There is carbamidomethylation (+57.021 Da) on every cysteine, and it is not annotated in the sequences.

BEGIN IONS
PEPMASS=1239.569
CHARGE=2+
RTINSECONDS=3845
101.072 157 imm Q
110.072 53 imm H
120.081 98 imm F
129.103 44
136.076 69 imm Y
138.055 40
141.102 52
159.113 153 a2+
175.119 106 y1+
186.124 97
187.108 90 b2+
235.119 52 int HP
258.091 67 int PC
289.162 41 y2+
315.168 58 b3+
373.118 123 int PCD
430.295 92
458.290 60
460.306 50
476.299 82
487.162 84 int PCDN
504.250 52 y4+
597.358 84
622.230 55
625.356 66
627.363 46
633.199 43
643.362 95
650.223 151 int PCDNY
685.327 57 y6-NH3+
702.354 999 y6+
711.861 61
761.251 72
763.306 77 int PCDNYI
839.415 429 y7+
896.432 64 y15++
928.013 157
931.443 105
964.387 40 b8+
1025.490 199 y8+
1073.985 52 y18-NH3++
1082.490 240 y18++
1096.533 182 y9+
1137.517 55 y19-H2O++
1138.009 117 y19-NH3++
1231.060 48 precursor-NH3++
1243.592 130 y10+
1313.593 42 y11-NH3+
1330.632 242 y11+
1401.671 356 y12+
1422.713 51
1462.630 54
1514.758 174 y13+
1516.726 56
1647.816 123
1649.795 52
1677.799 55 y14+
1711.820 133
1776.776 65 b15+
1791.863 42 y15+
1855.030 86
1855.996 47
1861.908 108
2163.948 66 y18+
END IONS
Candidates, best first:
#1 SVQPCDNYIASFAWHPTSQNR, 0.99
Molecular formula: C108H156N32O34S
Monoisotopic mass: 2477.1182 Da
Share of listed intensity explained: 72%
Taxon: Homo sapiens
Measured neutral mass: 2477.123 Da

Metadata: Source species: Homo sapiens. The protease used was trypsin. Fragmentation technique: HCD.